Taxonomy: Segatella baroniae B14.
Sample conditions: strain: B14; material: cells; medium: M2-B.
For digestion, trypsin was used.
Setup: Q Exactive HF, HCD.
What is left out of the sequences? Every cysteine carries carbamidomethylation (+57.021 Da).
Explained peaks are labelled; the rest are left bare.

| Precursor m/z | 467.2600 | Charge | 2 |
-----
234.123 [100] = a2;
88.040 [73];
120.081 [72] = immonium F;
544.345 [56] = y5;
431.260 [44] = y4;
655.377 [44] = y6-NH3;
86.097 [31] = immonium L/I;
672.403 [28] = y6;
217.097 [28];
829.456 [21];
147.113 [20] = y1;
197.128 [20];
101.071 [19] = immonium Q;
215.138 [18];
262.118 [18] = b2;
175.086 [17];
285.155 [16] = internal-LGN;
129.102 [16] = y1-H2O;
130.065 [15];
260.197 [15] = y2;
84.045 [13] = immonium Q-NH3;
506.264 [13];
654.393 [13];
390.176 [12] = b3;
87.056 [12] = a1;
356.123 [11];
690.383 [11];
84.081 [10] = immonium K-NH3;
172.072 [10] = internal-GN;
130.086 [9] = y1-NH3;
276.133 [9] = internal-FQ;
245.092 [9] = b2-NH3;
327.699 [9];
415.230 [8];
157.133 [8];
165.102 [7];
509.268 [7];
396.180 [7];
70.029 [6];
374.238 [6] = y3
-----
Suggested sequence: NFQLGNLK - firm
Mods: none
Calculated mass: 932.5080 Da
Error: -2.7 ppm
Cleavages seen: 6 of 7
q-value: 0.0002
Source protein: Sialic acid-specific 9-O-acetylesterase (PBR_0354, D8DY05)
Residues: 463-470
Stretches of unproven order: N1-F2